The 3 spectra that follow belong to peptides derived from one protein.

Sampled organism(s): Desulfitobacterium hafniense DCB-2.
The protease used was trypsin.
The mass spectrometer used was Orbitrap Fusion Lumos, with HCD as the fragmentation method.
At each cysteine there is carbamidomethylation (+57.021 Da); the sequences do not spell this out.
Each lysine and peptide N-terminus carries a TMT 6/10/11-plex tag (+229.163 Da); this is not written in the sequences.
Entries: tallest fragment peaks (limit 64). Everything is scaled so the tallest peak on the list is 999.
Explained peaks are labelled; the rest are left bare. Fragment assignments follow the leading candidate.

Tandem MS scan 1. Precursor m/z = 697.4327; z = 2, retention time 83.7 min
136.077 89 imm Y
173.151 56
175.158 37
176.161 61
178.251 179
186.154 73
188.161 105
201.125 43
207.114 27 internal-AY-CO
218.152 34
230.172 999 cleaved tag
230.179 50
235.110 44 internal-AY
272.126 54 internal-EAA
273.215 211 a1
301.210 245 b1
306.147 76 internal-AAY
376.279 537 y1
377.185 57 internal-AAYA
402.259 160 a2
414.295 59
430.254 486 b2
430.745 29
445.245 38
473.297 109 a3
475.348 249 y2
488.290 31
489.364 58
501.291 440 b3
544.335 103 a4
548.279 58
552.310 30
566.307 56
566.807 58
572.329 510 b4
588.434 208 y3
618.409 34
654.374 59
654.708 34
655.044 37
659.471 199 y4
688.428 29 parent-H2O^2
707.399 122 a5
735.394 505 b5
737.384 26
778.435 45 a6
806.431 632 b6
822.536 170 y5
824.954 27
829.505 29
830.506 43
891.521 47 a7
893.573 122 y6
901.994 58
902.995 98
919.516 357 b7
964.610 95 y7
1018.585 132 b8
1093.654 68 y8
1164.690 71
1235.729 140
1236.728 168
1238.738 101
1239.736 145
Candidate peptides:
* AEAAYALVK [almost certain, 99%]

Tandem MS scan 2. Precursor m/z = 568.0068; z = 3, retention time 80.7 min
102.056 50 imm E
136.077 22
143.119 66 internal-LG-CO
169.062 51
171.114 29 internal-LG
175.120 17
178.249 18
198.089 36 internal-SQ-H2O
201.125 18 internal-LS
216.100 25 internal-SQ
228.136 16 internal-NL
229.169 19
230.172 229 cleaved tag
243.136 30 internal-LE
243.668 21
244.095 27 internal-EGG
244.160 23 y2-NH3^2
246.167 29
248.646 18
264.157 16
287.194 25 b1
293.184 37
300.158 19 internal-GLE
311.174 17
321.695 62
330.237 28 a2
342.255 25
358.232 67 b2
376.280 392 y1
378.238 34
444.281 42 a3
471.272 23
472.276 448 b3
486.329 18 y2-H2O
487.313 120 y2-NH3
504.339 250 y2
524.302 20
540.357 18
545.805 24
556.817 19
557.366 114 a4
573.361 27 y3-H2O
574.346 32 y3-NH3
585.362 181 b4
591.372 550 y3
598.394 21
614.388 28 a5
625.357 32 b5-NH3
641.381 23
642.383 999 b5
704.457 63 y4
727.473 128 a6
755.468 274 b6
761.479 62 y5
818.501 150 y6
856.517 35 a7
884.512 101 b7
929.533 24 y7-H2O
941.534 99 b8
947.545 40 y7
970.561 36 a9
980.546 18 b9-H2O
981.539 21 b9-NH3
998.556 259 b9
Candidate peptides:
* GANLGLEGGLSQK [almost certain, 99%]

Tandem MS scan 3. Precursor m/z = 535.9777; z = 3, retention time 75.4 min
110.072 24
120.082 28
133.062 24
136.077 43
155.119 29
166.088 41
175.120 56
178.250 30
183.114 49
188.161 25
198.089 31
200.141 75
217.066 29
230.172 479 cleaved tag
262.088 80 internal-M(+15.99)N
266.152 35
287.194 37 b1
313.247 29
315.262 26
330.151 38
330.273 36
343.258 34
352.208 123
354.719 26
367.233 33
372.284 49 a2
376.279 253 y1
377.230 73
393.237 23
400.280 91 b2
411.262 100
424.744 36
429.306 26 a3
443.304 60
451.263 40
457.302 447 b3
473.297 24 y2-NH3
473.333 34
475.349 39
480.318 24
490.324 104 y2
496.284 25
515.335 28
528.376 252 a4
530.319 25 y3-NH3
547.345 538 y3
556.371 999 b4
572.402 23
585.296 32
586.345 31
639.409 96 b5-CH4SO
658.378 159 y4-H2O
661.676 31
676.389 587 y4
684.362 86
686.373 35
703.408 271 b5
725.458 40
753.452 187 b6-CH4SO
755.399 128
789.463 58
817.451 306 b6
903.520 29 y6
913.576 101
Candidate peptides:
* GLGVM(+15.99)NIEGNK [almost certain, 99%]

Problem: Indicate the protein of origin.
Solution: Propeptide PepSY amd peptidase M4 (Dhaf_1316, B8G254).

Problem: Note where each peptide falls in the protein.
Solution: GANLGLEGGLSQK (355-367), GLGVMNIEGNK (708-718), AEAAYALVK (728-736).

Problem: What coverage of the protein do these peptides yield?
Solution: 4% of the sequence (33 out of 742 residues).